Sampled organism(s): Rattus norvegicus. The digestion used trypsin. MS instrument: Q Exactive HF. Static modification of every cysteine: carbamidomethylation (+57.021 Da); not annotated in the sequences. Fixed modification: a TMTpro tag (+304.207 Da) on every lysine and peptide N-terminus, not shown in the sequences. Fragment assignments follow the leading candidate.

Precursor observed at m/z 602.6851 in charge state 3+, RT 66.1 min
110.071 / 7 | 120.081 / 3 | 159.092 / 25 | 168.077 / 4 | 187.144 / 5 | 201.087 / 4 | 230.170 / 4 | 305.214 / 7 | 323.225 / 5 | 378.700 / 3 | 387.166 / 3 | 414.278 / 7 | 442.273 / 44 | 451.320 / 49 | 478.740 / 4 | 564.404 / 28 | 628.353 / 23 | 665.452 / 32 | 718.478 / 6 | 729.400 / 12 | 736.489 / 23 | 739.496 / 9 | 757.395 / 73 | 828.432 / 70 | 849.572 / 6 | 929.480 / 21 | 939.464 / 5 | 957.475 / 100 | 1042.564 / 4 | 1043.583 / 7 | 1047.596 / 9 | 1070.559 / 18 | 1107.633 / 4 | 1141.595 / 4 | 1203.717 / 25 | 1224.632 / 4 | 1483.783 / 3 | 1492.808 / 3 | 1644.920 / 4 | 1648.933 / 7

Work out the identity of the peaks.
mz,ion
451.320,y1
564.404,y2
665.452,y3
736.489,y4
849.572,y5
442.273,b1
628.353,b2
757.395,b3
828.432,b4
957.475,b5
1070.559,b6
1141.595,b7
718.478,y4-H2O
939.464,b5-H2O
1224.632,b8-H2O
414.278,a1
729.400,a3
929.480,a5
1042.564,a6
201.087,internal EA
387.166,internal WEA
110.071,H immonium
159.092,W immonium
305.214,intact tag

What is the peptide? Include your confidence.
HWEAELATLK
Reliability: 99%